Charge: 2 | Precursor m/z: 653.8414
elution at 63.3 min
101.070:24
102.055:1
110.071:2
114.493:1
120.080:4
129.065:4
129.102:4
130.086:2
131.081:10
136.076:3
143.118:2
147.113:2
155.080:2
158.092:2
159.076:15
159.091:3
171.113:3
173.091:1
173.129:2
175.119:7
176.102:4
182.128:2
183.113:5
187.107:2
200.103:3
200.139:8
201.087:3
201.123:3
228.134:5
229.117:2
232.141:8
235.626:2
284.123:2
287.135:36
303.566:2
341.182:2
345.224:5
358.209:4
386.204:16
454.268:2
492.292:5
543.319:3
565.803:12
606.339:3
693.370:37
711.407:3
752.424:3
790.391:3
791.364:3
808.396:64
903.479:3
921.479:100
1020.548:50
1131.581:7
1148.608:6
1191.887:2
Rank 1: SAQVIDSNFLGR
Assignment confidence: high
Mods: none; Calculated mass: 1305.6677 Da; Precursor error: +0.4 ppm; Bond coverage: 10 of 11; Source protein: Myosin head (Motor domain) domain-containing protein (TGME49_291020, S8F3J9); Location: 431-442; Taxon: Toxoplasma gondii; Residues the ladder does not order: S1-A2
Fragment annotation:
ion	m/z
y(1)	175.119
y(2)	232.141
y(3)	345.224
y(4)	492.292
y(5)	606.339
y(6)	693.370
y(7)	808.396
y(8)	921.479
y(9)	1020.548
y(10)	1148.608
b(2)	159.076
b(3)	287.135
b(4)	386.204
y(1)-NH3	158.092
y(7)-H2O	790.391
y(7)-NH3	791.364
y(10)-NH3	1131.581
y(10)-H2O++	565.803
a(2)	131.081
a(4)	358.209
int LG-CO	143.118
int LG	171.113
int AQ	200.103
int QV-CO	200.139
int ID-CO	201.123
int QV	228.134
int ID	229.117
immonium Q	101.070
immonium F	120.080

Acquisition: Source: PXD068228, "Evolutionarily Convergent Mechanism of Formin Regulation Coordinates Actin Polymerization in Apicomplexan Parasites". The sample was prepared from Toxoplasma gondii ME49. Conditions of this sample: strain: ME49; extract: in-gel tryptic digest. The digesting enzyme was trypsin. The mass spectrometer was Orbitrap Eclipse.